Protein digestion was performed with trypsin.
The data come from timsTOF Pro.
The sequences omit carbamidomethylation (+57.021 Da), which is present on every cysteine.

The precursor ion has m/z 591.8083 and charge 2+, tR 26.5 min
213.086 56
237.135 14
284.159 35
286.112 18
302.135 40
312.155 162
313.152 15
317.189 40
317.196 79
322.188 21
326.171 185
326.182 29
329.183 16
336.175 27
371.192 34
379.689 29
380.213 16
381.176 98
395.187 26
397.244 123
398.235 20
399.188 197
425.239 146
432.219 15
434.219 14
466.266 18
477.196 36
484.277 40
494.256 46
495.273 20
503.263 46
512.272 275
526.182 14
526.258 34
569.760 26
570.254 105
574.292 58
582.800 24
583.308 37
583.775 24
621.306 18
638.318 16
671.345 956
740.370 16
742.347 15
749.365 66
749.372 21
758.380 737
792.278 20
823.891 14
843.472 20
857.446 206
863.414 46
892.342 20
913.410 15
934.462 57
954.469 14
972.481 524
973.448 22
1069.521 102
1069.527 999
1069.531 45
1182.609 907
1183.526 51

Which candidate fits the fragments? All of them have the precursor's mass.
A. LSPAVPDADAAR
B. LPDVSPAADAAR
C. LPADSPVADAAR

B.

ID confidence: 0.99
Ion assignments:
317.196,y3
432.219,y4
503.263,y5
574.292,y6
671.345,y7
336.175,y7^2
758.380,y8
379.689,y8^2
857.446,y9
972.481,y10
1069.527,y11
326.171,b3
425.239,b4
512.272,b5
740.370,y8-18
954.469,y10-18
526.258,y11-18^2
494.256,b5-18
397.244,a4
484.277,a5
582.800,precursor-18^2
1182.609,precursor
213.086,internal PD
284.159,internal VSP
302.135,internal DVS
312.155,internal PDV
399.188,internal PDVS